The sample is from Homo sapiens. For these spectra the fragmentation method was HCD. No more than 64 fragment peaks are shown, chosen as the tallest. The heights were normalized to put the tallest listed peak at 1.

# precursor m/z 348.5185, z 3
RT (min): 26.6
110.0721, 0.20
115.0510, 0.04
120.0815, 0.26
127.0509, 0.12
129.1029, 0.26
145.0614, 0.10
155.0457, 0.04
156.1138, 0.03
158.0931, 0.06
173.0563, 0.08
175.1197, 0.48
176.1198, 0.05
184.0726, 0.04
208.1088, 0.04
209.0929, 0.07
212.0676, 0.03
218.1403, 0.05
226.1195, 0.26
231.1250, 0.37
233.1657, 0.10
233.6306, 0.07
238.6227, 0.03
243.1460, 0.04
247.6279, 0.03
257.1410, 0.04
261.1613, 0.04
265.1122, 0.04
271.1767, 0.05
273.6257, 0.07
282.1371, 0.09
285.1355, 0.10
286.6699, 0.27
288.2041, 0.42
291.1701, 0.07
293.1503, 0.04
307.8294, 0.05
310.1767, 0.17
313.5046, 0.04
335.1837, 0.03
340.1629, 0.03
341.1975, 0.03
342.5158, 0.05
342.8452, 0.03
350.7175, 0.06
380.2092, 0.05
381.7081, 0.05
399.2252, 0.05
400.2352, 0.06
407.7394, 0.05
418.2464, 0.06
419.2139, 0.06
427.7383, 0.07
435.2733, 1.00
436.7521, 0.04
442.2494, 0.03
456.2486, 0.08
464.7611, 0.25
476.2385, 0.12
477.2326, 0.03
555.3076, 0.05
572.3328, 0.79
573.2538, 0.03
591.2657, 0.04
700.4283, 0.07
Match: DGGNKHFLR (near certain, 99%)
PTMs: none
Elemental formula: C45H70N16O13
Precursor mass error: +2.7 ppm
Intensity explained: 70%
Species: Homo sapiens
Annotation: 110.0721 is immonium H, 115.0510 is GG internal, 120.0815 is immonium F, 145.0614 is a2, 155.0457 is b2-H2O, 158.0931 is y1-NH3, 173.0563 is b2, 175.1197 is y1, 212.0676 is b3-H2O, 218.1403 is y3^2, 233.1657 is FL-CO internal, 243.1460 is NK internal, 257.1410 is HF-CO internal, 261.1613 is FL internal, 271.1767 is y2-NH3, 285.1355 is HF internal, 286.6699 is y4^2, 288.2041 is y2, 291.1701 is y7^3, 310.1767 is y8^3, 342.5158 is precursor-H2O^3, 342.8452 is precursor-NH3^3, 350.7175 is y5^2, 399.2252 is y6-NH3^2, 407.7394 is y6^2, 418.2464 is y3-NH3, 427.7383 is y7-NH3^2, 435.2733 is y3, 456.2486 is y8-NH3^2, 464.7611 is y8^2, 555.3076 is y4-NH3, 572.3328 is y4, 591.2657 is b6-H2O, 700.4283 is y5